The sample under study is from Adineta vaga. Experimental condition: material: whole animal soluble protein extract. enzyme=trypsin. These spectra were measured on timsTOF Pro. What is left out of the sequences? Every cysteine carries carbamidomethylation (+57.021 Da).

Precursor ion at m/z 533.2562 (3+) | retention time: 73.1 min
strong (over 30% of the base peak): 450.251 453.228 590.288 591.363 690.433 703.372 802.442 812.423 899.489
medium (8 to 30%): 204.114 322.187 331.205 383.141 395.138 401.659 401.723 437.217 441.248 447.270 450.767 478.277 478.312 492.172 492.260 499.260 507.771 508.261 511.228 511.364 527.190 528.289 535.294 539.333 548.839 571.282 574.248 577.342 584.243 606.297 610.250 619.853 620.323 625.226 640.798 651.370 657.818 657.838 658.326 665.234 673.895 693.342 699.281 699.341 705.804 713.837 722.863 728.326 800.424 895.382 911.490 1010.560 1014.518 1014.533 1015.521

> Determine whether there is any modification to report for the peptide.
Nope.

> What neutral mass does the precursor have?
1596.747 Da = 3 × (m/z − 1.00728).

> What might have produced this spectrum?
GPENWDPVLHMFR
ID confidence: secure, 99%

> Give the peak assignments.
322.187 y2 | 401.723 y6++ | 447.270 int. PVLH | 450.251 y7++ | 453.228 y3 | 507.771 y8++ | 584.243 b5 | 590.288 y4 | 657.818 y10++ | 699.281 b6 | 703.372 y5 | 713.837 y11-NH3++ | 802.442 y6 | 895.382 b8 | 899.489 y7 | 1014.518 y8 | 1015.521 y8 13C

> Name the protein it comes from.
Uncharacterized protein (EDS130_LOCUS15133, A0A814H6Z1, Adineta ricciae), residues 66 to 78 (shared; other genes: 14).

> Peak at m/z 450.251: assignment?
m/z 450.251 is due to y7++, that is, the last 7 residues (PVLHMFR), charge 2+.

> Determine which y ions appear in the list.
y2, y3, y4, y5, y6, y7, y8 and y10.

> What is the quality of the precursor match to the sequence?
m/z (calc) = 533.2575; error = -2.5 ppm.